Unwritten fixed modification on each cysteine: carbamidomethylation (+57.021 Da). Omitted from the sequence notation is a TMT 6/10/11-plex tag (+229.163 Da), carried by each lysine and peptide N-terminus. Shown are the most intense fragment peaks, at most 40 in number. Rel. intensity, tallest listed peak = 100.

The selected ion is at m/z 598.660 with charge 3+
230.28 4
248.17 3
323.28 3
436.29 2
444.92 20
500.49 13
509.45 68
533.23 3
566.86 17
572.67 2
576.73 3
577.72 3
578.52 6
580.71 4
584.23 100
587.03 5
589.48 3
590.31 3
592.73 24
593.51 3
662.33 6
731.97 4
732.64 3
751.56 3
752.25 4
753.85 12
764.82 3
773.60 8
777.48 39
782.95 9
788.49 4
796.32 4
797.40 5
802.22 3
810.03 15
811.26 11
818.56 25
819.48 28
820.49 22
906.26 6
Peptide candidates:
- TTTEDENEKLR	0.99
Mods: only the fixed ones
Elemental formula: C69[13C]8H130N18[15N]2O28
Theoretical neutral mass: 1792.9573 Da
Intensity explained: 42%
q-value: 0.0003
Taxon: Homo sapiens
Measured neutral mass: 1792.958 Da
Matched peaks: y3^2 at 323.28, y6^2 at 509.45, y7^2 at 566.86, y10^2 at 732.64, b3 at 533.23, b4 at 662.33, b5 at 777.48, b6 at 906.26, b9^2 at 753.85, y6-18^2 at 500.49, y5^2 or b6-18^2 at 444.92, precursor-18^3 at 592.73

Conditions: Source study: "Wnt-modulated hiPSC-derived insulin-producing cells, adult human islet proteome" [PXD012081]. Species of origin: Homo sapiens. The sample: run type: fraction series; material: hiPSC-derived pancreatic endocrine cells and adult pancreatic islets (mixed in TMT pool); extract: basic pH reversed-phase peptide fraction. enzyme=trypsin. Instrument and fragmentation method: Orbitrap Fusion, CID. MS2 resolution: low (0.5 m/z tolerance).